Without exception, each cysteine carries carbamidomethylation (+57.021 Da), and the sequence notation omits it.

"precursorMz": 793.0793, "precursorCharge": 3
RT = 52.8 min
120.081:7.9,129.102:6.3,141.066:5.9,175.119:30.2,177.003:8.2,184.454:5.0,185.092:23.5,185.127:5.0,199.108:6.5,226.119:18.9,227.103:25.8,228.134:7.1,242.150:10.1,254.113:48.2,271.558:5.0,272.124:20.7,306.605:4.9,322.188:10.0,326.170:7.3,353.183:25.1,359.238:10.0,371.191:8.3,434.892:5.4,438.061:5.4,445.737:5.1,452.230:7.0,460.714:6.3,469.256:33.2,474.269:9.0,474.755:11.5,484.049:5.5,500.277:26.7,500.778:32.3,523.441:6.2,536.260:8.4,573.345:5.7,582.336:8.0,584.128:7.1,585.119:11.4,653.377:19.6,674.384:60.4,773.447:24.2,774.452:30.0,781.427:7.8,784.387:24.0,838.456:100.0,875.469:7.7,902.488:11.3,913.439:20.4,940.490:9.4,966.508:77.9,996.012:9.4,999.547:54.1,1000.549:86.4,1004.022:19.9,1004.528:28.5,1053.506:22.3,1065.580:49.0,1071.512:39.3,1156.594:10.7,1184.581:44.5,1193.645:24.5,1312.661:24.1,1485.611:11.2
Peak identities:
ion	m/z
y1+ +R	175.119
y2+ +F	322.188
y3+ +F	469.256
y4+ +L	582.336
y5+ +A	653.377
y6+ +Q	781.427
y7+ +G	838.456
y8+ +Q	966.508
y9+ +V	1065.580
y10+ +Q	1193.645
y15++	875.469
y17++ +EQ	1004.022
b2+ +[+42.0106]-AA	185.092
b3+ +S	272.124
b4+ +V	371.191
b7+ +EQR	784.387
b8+ +E	913.439
b10+ +GT	1071.512
b10++	536.260
b11+ +I	1184.581
b12+ +Q	1312.661
y3-NH3+	452.230
b3-H2O+	254.113
b4-H2O+	353.183
b10-H2O+	1053.506
a11+	1156.594
internal-AL	185.127
internal-QV	228.134
internal-IQ	242.150
F immonium	120.081
y17++ isotope	1004.528
Proposed sequence: [+42.0106]-AASVEQREGTIQVQGQALFFR
Confidence: secure, 99%
Chemical formula: C104H165N31O33; Precursor error: -1.1 ppm; Intensity explained: 59%; From protein: Putative protein-lysine deacylase ABHD14B (ABHD14B, Q96IU4); Residues: 2-22; Species: Homo sapiens; Measured neutral mass: 2376.216 Da; Order taken from the database: A1-A2, E5-Q6, G9-T10

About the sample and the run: The sample under study is from Homo sapiens. The digest was prepared with trypsin. The method of fragmentation was HCD.